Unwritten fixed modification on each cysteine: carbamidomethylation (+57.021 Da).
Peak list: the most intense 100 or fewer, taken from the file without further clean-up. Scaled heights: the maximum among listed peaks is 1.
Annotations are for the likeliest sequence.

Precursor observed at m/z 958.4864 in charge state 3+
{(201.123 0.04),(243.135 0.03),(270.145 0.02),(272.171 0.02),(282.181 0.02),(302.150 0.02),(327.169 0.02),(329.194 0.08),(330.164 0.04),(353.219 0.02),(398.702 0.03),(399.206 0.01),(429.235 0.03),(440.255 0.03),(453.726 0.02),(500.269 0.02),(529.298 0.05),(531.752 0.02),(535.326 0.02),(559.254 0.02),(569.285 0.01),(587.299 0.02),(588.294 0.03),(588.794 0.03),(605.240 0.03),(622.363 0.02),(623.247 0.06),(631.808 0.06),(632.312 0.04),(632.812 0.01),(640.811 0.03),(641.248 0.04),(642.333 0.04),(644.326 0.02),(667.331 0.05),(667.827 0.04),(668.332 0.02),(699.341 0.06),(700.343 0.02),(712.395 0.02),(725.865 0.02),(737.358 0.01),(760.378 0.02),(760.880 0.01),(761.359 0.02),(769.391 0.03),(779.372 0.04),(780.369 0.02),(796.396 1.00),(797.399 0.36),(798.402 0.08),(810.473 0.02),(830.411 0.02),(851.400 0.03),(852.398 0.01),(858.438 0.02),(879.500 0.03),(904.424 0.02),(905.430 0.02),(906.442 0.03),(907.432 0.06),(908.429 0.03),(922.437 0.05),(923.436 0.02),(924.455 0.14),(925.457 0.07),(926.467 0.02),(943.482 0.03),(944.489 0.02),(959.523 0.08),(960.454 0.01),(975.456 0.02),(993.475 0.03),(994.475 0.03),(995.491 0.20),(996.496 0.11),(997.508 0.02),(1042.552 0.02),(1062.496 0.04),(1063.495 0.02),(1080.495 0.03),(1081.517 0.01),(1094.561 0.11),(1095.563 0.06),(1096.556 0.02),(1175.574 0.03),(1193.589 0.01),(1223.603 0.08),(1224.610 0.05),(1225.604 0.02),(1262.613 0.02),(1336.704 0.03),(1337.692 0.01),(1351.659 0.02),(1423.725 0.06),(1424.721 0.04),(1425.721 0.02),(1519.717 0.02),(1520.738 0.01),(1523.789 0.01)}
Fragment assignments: y2 at 272.171 | y3 at 329.194 | y7 at 699.341 | y8 at 796.396 | y8++ at 398.702 | y9 at 924.455 | y10 at 995.491 | y11 at 1094.561 | y12 at 1223.603 | y14 at 1423.725 | b8 at 851.400 | b9 at 922.437 | b10 at 993.475 | b11 at 1080.495 | b12 at 1193.589 | b14 at 1351.659 | y8-NH3 at 779.372 | y9-H2O at 906.442 | y9-NH3 at 907.432 | y9-H2O++ at 453.726 | b3-H2O at 302.150 | b6-H2O at 623.247 | b9-CH4SO at 858.438 | b9-H2O at 904.424 | b10-H2O at 975.456 | b11-H2O at 1062.496 | b12-H2O at 1175.574 | b13-H2O at 1262.613 | int LE at 243.135 | int PLA at 282.181 | int SLE at 330.164 | int PLAA at 353.219 | int VSLE at 429.235 | int PLAAS at 440.255 | y8++ isotope at 399.206 | y7 isotope at 700.343 | y8-NH3 isotope at 780.369 | y8 isotope at 797.399 | y8 2nd isotope at 798.402 | b8 isotope at 852.398 | b9-H2O isotope at 905.430 | y9-NH3 isotope at 908.429 | b9 isotope at 923.436 | y9 isotope at 925.457 | y9 2nd isotope at 926.467 | b10 isotope at 994.475 | y10 isotope at 996.496 | y10 2nd isotope at 997.508 | b11-H2O isotope at 1063.495 | y11 isotope at 1095.563 | y12 isotope at 1224.610 | y12 2nd isotope at 1225.604 | y14 isotope at 1424.721 | y14 2nd isotope at 1425.721
Interpretation: ATFSSM(+15.99)PLAASISAVSLEVAQPGPSEGPR (high)
Modifications: oxidation on M6
Formula: C124H201N33O43S
Monoisotopic mass: 2872.4277 Da
Matched intensity: 75%
Bond coverage: 15 of 28
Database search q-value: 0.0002
Measured neutral mass: 2872.437 Da
Stretches of unproven order: A1-L8, S13-A14, S16-L17, G23-E26, P28-R29
Probably mixed in: ISVGSDSDLVIWDPDAVK, charge 2, m/z 958.49; its peaks: b2 at 201.123 | y5 at 529.298 | y6 at 644.326 | y7 at 830.411 | y9 at 1042.552

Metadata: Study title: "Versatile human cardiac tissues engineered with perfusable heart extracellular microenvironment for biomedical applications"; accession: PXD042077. Organism(s): Sus scrofa domesticus. Recorded for this sample: material: decellularized heart extracellular matrix hydrogel. Proteins were digested with trypsin. MS/MS on Q Exactive HF, fragmentation by HCD.